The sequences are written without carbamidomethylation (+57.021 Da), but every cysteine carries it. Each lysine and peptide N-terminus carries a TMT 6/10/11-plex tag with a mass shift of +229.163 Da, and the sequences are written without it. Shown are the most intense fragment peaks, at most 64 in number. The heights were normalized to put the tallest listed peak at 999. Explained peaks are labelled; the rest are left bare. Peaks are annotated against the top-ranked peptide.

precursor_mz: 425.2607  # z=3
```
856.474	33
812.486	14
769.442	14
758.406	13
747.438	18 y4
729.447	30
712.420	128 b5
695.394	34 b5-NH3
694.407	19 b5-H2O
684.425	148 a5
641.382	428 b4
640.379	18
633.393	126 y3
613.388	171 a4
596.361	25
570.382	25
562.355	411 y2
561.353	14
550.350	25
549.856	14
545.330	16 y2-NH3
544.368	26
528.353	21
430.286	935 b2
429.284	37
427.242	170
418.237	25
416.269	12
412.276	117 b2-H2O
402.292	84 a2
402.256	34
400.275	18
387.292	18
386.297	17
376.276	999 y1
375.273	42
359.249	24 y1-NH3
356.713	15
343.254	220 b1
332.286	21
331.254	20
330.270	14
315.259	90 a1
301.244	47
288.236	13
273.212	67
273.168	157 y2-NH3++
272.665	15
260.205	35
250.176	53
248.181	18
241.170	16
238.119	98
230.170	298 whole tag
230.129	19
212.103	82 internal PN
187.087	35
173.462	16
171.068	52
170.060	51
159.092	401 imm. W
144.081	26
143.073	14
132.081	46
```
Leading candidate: LSPNAWK
How sure: very high
Competing matches: none
Formula: C54[13C]8H98N12[15N]2O14; Precursor mass error: +0.5 ppm; Matched intensity: 79%; Protein's organism: Homo sapiens; Stretches of unproven order: none

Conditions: The sample is from Homo sapiens. The sample: material: sperm from semen; clinical group: normal. The digest was prepared with trypsin. Instrument: Orbitrap Fusion, HCD.